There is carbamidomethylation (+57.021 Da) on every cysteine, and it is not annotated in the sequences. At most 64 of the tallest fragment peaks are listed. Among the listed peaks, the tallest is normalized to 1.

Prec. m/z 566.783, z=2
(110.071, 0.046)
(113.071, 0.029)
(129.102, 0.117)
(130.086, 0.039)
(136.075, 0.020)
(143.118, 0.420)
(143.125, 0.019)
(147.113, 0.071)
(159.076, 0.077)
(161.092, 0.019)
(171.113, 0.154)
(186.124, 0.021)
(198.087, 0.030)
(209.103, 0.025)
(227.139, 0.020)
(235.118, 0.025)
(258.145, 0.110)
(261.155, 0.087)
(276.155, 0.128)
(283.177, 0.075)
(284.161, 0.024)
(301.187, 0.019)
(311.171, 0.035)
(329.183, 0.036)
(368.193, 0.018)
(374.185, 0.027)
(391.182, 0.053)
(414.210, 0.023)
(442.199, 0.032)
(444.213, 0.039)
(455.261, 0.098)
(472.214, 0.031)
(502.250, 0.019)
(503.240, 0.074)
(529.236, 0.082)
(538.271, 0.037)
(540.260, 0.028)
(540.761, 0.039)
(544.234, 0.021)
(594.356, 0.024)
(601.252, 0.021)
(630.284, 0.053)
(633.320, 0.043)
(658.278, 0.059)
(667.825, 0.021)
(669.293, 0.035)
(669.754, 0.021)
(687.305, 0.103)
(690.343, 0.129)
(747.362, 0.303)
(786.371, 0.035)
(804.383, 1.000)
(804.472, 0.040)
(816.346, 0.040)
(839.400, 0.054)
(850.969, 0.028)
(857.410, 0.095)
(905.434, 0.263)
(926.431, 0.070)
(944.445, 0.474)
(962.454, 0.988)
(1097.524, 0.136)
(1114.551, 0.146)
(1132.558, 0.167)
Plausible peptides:
  GLGTGGGGGKDEK (confidence 99%)
Mods: none
Elemental formula: C45H77N15O19
Calculated mass: 1131.5520 Da
Bond coverage: 10 of 12
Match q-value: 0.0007
Termini: one end was not made by the enzyme
Stretches of unproven order: G8-K10
Fragment assignments:
147.11: y1
276.16: y2
391.18: y3
633.32: y6
690.34: y7
747.36: y8
374.19: y8^2+
804.38: y9
905.43: y10
962.45: y11
538.27: y12^2+
171.11: b2
329.18: b4
857.41: b11
129.10: y1-H2O
130.09: y1-NH3
258.15: y2-H2O
502.25: y4-NH3
786.37: y9-H2O
444.21: y10-H2O^2+
944.45: y11-H2O
311.17: b4-H2O
368.19: b5-H2O
839.40: b11-H2O
143.12: a2
301.19: a4
1132.56: precursor
159.08: int. GT
186.12: int. GK

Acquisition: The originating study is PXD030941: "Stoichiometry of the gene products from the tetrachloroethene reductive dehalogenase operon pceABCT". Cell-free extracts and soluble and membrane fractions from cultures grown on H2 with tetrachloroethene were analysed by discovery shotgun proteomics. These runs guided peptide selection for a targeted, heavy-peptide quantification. The digest was prepared with trypsin. Measurements were performed with Orbitrap Exploris 480 as the instrument.